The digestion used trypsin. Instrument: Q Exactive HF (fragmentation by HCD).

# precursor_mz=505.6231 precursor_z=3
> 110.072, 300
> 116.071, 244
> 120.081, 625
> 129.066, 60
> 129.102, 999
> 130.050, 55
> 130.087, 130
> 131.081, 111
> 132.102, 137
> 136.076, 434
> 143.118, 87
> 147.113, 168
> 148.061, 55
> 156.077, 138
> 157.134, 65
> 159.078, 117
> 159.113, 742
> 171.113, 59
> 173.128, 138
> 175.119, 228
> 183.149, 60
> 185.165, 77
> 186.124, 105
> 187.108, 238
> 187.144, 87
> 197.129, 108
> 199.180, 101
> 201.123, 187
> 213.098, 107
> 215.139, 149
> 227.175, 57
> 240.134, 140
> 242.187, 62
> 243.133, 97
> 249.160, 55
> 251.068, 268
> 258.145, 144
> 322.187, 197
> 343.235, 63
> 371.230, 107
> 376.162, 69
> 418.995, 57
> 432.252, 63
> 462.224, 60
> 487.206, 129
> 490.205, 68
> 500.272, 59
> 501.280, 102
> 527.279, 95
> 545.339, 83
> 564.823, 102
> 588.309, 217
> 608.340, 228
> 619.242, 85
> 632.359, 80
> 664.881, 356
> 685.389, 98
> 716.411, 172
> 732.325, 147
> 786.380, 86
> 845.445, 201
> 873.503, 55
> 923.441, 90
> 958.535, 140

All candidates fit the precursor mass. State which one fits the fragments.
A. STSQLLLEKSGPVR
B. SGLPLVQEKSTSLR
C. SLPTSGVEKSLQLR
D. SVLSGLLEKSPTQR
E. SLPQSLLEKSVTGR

Result: D, SVLSGLLEKSPTQR. The matched b and y ions number 2 for A, 2 for B, 3 for C, 10 for D and 3 for E.

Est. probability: 99%
Assignments:
159.11,a2
175.12,y1
187.11,b2
240.13,internal-LSG-H2O
258.15,internal-LSG
371.23,internal-LEK
501.28,y4
564.82,y10++
588.31,y5
608.34,y11++
664.88,y12++
716.41,y6
845.45,y7
958.54,y8